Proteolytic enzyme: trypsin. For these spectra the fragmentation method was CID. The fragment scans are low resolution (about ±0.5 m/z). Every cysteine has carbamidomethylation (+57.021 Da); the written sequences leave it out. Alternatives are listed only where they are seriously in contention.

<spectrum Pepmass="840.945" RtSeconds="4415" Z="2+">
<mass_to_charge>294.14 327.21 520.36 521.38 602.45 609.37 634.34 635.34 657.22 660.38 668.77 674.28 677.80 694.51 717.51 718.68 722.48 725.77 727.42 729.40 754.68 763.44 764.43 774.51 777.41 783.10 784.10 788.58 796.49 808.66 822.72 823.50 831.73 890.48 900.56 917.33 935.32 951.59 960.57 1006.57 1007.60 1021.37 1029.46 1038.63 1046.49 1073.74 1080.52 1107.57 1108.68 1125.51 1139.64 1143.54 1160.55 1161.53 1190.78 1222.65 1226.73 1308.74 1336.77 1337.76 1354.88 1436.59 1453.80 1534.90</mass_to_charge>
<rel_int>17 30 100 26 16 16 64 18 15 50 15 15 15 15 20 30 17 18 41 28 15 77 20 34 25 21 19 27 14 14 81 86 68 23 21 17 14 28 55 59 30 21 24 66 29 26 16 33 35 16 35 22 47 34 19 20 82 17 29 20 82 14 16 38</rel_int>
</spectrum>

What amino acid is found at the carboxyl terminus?
K, that is, lysine.

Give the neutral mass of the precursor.
From (m/z − 1.00728) × 2 we get 1679.875 Da.

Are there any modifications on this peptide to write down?
No, nothing to report.

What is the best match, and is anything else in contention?
NLVQSTSYQTGELIK
Confidence: 99%

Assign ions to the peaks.
b3 327.21 | y6 660.38 | y13^2+ 727.42 | y7 788.58 | p-H2O^2+ 831.73 | y8 951.59 | y9 1038.63 | y10 1139.64 | y11 1226.73 | b12 1308.74 | y12-H2O 1336.77 | y12 1354.88 | y13 1453.80 | b14 1534.90

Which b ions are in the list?
b3, b12 and b14.

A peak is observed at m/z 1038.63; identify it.
At m/z 1038.63: y9, corresponding to the last 9 residues (SYQTGELIK), charge 1+.

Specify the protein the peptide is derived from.
Two-component system WalR/WalK regulatory protein YycH (yycH, Q794W0), residues 285 to 299.